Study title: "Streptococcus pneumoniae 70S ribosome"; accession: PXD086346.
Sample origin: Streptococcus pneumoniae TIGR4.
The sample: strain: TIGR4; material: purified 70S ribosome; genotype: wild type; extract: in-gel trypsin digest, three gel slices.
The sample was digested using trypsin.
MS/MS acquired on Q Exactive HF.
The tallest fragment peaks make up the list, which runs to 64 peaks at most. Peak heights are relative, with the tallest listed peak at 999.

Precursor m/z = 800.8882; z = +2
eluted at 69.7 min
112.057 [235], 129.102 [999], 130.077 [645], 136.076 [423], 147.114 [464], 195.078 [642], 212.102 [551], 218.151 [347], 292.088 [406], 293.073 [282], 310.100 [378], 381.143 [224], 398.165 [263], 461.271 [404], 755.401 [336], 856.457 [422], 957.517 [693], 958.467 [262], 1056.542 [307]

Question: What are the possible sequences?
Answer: NPDAM(+15.99)VTTFFGGSIK
Reliability: almost certain, 99%
Close rivals: none close

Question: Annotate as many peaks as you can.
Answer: 147.114 -> y1 | 461.271 -> y5 | 755.401 -> y7 | 856.457 -> y8 | 957.517 -> y9 | 212.102 -> b2 | 398.165 -> b4 | 129.102 -> y1-H2O | 195.078 -> b2-NH3 | 310.100 -> b3-NH3 | 381.143 -> b4-NH3

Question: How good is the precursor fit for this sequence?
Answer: By calculation the m/z is 800.8874, which means an error of +1.0 ppm.